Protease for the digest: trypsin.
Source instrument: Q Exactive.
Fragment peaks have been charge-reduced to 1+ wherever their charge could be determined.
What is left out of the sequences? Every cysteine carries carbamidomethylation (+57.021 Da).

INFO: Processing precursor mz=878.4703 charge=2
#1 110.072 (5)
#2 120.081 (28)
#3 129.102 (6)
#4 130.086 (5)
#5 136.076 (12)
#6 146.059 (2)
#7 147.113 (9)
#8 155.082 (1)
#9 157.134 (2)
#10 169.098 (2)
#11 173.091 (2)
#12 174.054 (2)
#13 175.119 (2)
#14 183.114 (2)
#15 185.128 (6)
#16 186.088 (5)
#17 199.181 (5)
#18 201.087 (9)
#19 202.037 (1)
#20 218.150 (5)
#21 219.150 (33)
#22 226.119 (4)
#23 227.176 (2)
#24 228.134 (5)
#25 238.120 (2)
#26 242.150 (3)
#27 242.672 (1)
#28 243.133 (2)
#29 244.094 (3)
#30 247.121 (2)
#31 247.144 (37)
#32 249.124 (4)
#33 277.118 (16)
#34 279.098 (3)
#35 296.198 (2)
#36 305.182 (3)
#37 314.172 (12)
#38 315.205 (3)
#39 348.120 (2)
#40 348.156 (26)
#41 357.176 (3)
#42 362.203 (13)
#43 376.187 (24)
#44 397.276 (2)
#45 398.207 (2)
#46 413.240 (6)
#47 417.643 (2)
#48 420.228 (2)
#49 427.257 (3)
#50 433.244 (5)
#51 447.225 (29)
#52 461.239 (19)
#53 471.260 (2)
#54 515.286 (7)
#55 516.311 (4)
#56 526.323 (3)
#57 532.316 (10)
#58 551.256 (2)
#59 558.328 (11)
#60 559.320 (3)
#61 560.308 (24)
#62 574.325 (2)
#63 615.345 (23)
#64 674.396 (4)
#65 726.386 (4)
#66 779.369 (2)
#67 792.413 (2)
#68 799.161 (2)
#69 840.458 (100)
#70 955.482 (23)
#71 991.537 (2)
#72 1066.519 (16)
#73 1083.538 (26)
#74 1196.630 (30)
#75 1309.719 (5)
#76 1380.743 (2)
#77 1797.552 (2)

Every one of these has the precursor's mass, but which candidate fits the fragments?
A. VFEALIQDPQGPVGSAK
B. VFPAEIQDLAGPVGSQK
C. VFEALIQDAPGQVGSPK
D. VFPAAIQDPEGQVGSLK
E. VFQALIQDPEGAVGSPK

It's A: VFEALIQDPQGPVGSAK. Matching b and y ions: 16 for A, 4 for B, 12 for C, 2 for D and 5 for E.

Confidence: 0.99
Peak assignments:
- 120.081: F immonium
- 129.102: y1-H2O+
- 130.086: y1-NH3+
- 147.113: y1+
- 155.082: internal-GP
- 157.134: internal-AL-CO
- 173.091: internal-EA-CO
- 185.128: internal-AL
- 186.088: internal-QG
- 199.181: internal-LI-CO
- 201.087: internal-EA
- 218.150: y2+
- 219.150: a2+
- 226.119: internal-PQ
- 227.176: internal-LI
- 242.150: internal-IQ
- 244.094: internal-QD
- 247.144: b2+
- 249.124: internal-FE-CO
- 277.118: internal-FE
- 305.182: y3+
- 314.172: internal-EAL
- 348.156: internal-FEA
- 357.176: internal-IQD
- 362.203: y4+
- 376.187: b3+
- 427.257: internal-EALI
- 447.225: b4+
- 461.239: internal-FEAL
- 532.316: a5+
- 558.328: y6+
- 560.308: b5+
- 615.345: y7+
- 726.386: y8-NH3+
- 840.458: y9+
- 955.482: y10+
- 1066.519: y11-NH3+
- 1083.538: y11+
- 1196.630: y12+
- 1309.719: y13+
- 1380.743: y14+